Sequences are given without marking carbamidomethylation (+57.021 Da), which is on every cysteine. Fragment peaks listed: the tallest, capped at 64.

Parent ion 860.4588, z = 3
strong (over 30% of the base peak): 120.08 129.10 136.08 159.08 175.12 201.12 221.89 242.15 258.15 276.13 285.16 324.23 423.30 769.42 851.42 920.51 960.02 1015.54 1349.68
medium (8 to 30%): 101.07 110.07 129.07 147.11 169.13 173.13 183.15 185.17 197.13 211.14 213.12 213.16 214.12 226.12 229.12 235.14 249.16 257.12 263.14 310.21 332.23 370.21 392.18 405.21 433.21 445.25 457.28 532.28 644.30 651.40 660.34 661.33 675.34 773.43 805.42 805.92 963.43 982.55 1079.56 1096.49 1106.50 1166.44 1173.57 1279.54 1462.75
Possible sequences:
#1 SAVFQQPVIFLGADVTHPPAGDGKK - high
Elemental formula: C118H183N31O34
Calculated mass: 2578.3544 Da
Precursor mass error: +0.1 ppm
Explained intensity: 46%
Protein: Protein argonaute-1 (AGO1, Q9UL18)
Location: 582-606
Fragment matches:
- imm(Q), 101.07
- imm(H), 110.07
- imm(F), 120.08
- y(1)-H2O, 129.10
- y(1), 147.11
- b(2), 159.08
- internal PAG, 226.12
- internal LGA, 242.15
- b(3), 258.15
- internal PVI, 310.21
- y(3), 332.23
- b(4), 405.21
- internal PVIF, 457.28
- b(6)-NH3, 644.30
- b(6), 661.33
- y(14)++, 675.34
- y(8), 769.42
- y(16)++, 805.42
- y(16)++ isotope, 805.92
- y(19)++, 960.02
- y(20)-NH3++, 1015.54
- y(21)-NH3++, 1079.56
- y(14), 1349.68

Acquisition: Biological source: Homo sapiens. Recorded for this sample: material: bladder tissue; method: LC-MS/MS, Q Exactive HF. The digesting enzyme was trypsin. Which fragmentation method? HCD.